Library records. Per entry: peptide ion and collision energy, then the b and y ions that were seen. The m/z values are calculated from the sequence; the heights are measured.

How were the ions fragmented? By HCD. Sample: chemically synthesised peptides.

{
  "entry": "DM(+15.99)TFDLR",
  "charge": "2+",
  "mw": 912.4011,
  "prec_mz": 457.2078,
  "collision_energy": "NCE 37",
  "moz": [175.119, 263.070, 288.203, 403.230, 550.298, 651.346],
  "abundance": [230, 90, 1000, 170, 200, 200],
  "ion": ["y1", "b2", "y2", "y3", "y4", "y5"]
}

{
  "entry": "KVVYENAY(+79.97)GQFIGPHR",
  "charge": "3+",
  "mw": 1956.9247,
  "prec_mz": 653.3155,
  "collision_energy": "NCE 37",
  "moz": [175.119, 205.119, 228.171, 233.630, 290.172, 312.178, 327.239, 363.706, 409.231, 466.252, 490.302, 524.231, 579.336, 619.345, 726.405, 733.388, 804.425, 854.463, 911.485, 1047.455, 1104.476, 1154.514, 1225.551, 1232.535, 1339.594, 1379.603],
  "abundance": [230, 40, 30, 60, 30, 50, 90, 10, 200, 1000, 50, 20, 450, 70, 320, 50, 180, 50, 210, 40, 50, 50, 20, 70, 20, 10],
  "ion": ["y1", "y3++", "b2", "y4++", "y5++", "y2", "b3", "y6++", "y3", "y4", "b4", "b8++", "y5", "b5", "y6", "b6", "b7", "y7", "y8", "b8", "b9", "y9", "y10", "b10", "y11", "b11"]
}

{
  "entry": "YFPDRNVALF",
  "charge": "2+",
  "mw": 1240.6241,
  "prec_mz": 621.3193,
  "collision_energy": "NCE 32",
  "moz": [166.086, 279.170, 311.139, 446.719, 466.253, 482.238, 719.420, 793.363, 834.447, 892.431, 931.500, 963.468, 1076.552, 1078.568],
  "abundance": [200, 130, 90, 20, 50, 10, 60, 30, 30, 60, 1000, 310, 80, 30],
  "ion": ["y1", "y2", "b2", "b7++", "y8++", "b8++", "y6", "b6", "y7", "b7", "y8", "b8", "b9", "y9"]
}

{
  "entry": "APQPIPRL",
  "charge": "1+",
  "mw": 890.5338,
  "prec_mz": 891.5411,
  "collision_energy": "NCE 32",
  "moz": [169.097, 297.156, 385.256, 394.208, 498.340, 507.293, 595.393, 723.451, 760.446, 820.504],
  "abundance": [83, 292, 750, 458, 83, 1000, 750, 83, 458, 125],
  "ion": ["b2", "b3", "y3", "b4", "y4", "b5", "y5", "y6", "b7", "y7"]
}

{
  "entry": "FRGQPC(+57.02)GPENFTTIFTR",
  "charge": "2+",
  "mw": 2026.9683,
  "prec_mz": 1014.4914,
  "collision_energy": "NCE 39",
  "moz": [175.119, 276.167, 304.177, 361.198, 423.235, 450.711, 489.257, 536.319, 572.254, 613.314, 637.367, 645.788, 738.414, 746.340, 770.367, 803.362, 885.483, 999.526, 1029.457, 1143.500, 1225.621, 1282.643, 1290.568, 1442.673, 1492.664, 1539.726, 1724.806],
  "abundance": [1000, 150, 290, 530, 310, 140, 570, 190, 240, 120, 180, 120, 310, 270, 110, 270, 270, 390, 310, 400, 290, 440, 170, 140, 110, 820, 400],
  "ion": ["y1", "y2", "b2", "b3", "y3", "b8++", "b4", "y4", "b10++", "y10++", "y5", "b11++", "y6", "b6", "y13++", "b7", "y7", "y8", "b9", "b10", "y10", "y11", "b11", "y12", "b13", "y13", "y15"]
}

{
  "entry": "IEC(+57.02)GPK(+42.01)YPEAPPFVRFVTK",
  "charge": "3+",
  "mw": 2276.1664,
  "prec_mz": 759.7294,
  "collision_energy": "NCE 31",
  "moz": [147.113, 243.134, 248.160, 403.165, 460.186, 497.298, 545.824, 581.343, 645.864, 650.398, 694.390, 727.344, 749.467, 775.922, 860.975, 890.408, 896.535, 909.501, 938.012, 993.588, 1018.027, 1082.548, 1090.641, 1161.678, 1290.720, 1387.773, 1550.837],
  "abundance": [90, 380, 80, 120, 30, 160, 1000, 190, 20, 40, 620, 90, 40, 220, 30, 100, 70, 250, 260, 500, 210, 70, 940, 250, 40, 750, 130],
  "ion": ["y1", "b2", "y2", "b3", "b4", "y8++", "y9++", "y10++", "y11++", "y5", "y12++", "b6", "y6", "y13++", "y14++", "b7", "y7", "y15++", "y16++", "y8", "y17++", "y18++", "y9", "y10", "y11", "y12", "y13"]
}

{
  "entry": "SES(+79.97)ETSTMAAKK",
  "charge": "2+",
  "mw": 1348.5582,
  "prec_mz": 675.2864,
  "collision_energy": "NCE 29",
  "moz": [147.113, 217.082, 275.208, 346.245, 384.080, 417.282, 548.323, 567.249, 649.370, 736.402, 837.450, 966.492, 1133.491],
  "abundance": [360, 660, 390, 280, 140, 320, 210, 590, 260, 900, 1000, 600, 370],
  "ion": ["y1", "b2", "y2", "y3", "b3", "y4", "y5", "y10++", "y6", "y7", "y8", "y9", "y10"]
}

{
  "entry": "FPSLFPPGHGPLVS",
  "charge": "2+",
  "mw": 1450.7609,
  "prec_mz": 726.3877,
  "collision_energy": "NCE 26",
  "moz": [205.118, 245.128, 332.160, 415.255, 430.735, 445.245, 472.277, 504.269, 519.264, 567.790, 592.313, 609.336, 624.332, 652.854, 666.357, 673.866, 689.366, 763.410, 843.440, 860.462, 980.499, 1007.531, 1037.520, 1120.615, 1207.647, 1247.657],
  "abundance": [20, 100, 90, 40, 40, 260, 40, 20, 30, 10, 400, 20, 290, 180, 20, 460, 30, 80, 10, 1000, 60, 230, 30, 40, 90, 10],
  "ion": ["y2", "b2", "b3", "y4", "y9++", "b4", "y5", "y10++", "b10++", "b11++", "b5", "y6", "b12++", "y13++", "y7", "b13++", "b6", "y8", "b8", "y9", "b9", "y10", "b10", "y11", "y12", "b12"]
}

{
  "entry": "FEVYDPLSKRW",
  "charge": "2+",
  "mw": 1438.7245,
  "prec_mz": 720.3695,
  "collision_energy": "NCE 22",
  "moz": [205.097, 277.118, 361.198, 376.187, 393.735, 489.293, 532.780, 539.250, 576.325, 582.314, 618.325, 646.835, 654.277, 786.462, 864.414, 901.489, 951.446, 1064.552, 1163.621],
  "abundance": [120, 520, 20, 330, 40, 30, 180, 50, 60, 740, 190, 100, 470, 1000, 40, 300, 40, 400, 210],
  "ion": ["y1", "b2", "y2", "b3", "y6++", "y3", "y8++", "b4", "y4", "y9++", "b10++", "y10++", "b5", "y6", "b7", "y7", "b8", "y8", "y9"]
}

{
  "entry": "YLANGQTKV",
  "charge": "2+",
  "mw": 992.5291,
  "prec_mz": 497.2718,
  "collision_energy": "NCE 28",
  "moz": [118.086, 246.181, 277.155, 347.229, 348.192, 415.740, 462.235, 532.309, 646.352, 717.389, 830.473],
  "abundance": [10, 50, 300, 50, 40, 20, 10, 80, 190, 1000, 170],
  "ion": ["y1", "y2", "b2", "y3", "b3", "y8++", "b4", "y5", "y6", "y7", "y8"]
}